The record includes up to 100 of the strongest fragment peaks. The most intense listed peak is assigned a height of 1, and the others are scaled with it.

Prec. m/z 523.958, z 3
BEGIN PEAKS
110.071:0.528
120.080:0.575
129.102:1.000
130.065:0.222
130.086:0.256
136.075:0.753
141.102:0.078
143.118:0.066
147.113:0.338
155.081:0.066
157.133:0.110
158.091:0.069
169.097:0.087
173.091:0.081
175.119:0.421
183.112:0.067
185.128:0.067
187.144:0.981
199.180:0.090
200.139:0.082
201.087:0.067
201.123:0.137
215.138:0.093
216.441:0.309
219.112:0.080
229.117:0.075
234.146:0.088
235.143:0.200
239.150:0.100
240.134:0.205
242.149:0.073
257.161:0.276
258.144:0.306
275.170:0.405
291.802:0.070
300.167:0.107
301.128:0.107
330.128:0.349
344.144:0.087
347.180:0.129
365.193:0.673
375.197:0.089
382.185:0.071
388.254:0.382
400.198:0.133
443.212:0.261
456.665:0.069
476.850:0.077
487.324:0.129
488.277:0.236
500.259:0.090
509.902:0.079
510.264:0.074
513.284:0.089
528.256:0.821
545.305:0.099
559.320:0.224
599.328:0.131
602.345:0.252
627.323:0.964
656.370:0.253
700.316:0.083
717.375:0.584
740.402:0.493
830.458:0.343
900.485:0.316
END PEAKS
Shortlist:
1) NIHYVIIDDVIQK (confidence 0.99)
Modifications: none
Formula: C72H116N18O21
Matched intensity: 63%
Bond coverage: 10 of 12
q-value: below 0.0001
Organism: Streptococcus mutans
Observed mass: 1568.852 Da
Interpreted peaks: 147.113 = y1 | 275.170 = y2 | 388.254 = y3 | 487.324 = y4 | 602.345 = y5 | 717.375 = y6 | 830.458 = y7 | 365.193 = b3 | 528.256 = b4 | 627.323 = b5 | 740.402 = b6 | 129.102 = y1-H2O | 130.086 = y1-NH3 | 257.161 = y2-H2O | 258.144 = y2-NH3 | 347.180 = b3-H2O | 200.139 = a2 | 500.259 = a4 | 599.328 = a5 | 201.123 = int(ID-CO) | 229.117 = int(ID) | 242.149 = int(IQ) | 301.128 = int(HY) | 330.128 = int(DDV) | 344.144 = int(IDD) | 400.198 = int(HYV) | 443.212 = int(IDDV) | 513.284 = int(IHYV) | 110.071 = Imm-H | 136.075 = Imm-Y

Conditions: The sample derives from Streptococcus mutans serotype C. Sample details: material: cytoplasmic membrane; medium: Terleckyj defined medium; genotype: srtA deletion. Protein digestion was performed with trypsin. Instrument used: Q Exactive HF.